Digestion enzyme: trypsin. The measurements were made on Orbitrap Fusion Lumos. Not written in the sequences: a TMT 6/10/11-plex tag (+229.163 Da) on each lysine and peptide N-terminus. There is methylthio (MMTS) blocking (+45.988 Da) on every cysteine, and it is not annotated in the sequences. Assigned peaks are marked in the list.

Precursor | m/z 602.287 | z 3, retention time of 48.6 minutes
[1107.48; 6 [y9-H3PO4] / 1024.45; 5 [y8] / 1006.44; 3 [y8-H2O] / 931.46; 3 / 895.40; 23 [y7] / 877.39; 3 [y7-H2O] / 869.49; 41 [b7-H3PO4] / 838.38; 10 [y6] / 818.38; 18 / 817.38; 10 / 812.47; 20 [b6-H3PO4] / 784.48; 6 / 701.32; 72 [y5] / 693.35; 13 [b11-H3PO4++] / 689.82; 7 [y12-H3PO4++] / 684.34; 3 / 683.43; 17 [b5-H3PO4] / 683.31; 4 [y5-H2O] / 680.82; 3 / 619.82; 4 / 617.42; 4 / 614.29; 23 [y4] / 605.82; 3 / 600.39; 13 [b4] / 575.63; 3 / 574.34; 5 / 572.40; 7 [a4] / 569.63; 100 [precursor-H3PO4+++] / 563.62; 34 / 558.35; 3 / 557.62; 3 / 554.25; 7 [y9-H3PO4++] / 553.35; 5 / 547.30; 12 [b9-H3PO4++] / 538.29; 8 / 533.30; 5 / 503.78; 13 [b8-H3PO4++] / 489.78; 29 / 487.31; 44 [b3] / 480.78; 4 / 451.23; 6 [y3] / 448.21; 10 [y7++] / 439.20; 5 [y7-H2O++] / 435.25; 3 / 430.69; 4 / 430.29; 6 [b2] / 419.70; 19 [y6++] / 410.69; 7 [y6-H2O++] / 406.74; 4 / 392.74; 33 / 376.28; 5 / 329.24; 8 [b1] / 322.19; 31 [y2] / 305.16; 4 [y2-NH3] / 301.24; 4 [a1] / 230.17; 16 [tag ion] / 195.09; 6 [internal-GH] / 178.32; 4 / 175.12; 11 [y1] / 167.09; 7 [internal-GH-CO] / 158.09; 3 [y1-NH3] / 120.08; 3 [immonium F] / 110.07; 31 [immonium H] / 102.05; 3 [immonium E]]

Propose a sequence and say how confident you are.
VTGLT[Phospho]EGHSYEFR
Est. probability: 99%

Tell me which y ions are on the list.
y1, y2, y3, y4, y5, y6, y7 and y8.

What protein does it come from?
Titin (Ttn, A2ASS6), residues 26752 to 26764.